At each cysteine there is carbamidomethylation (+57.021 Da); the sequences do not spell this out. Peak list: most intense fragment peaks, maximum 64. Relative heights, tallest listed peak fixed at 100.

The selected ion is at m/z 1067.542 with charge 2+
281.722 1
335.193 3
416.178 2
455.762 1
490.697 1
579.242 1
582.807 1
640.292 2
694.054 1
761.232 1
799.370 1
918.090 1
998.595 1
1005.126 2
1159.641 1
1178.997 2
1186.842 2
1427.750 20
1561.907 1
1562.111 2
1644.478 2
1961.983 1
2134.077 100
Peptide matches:
#1 TGQEYKPGNPSAAAVQTVSTK	0.90
Calculated mass: 2133.0702 Da | Bonds covered: 5 of 20 | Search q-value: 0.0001 | From protein: Bifunctional glutamate/proline--tRNA ligase (Eprs1, Q8CGC7) | Protein positions: 795-815 | Organism: Mus musculus | Order not fixed by the main ion series: T1-E4, P7-N9, P10-V18, S19-K21
Peak annotations: y3 at 335.193 | b4 at 416.178 | b5 at 579.242 | y12 at 1159.641 | y15 at 1427.750 | p at 2134.077

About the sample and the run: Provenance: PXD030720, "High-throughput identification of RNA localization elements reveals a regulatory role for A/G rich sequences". In terms of species, the sample is from Mus musculus. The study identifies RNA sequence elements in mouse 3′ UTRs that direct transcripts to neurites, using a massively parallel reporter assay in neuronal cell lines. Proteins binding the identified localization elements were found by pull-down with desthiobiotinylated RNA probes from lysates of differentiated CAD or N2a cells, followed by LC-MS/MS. Proteins were proteolysed with trypsin. Instrument | Q Exactive HF. Note that fragments of known charge are reported as if singly charged.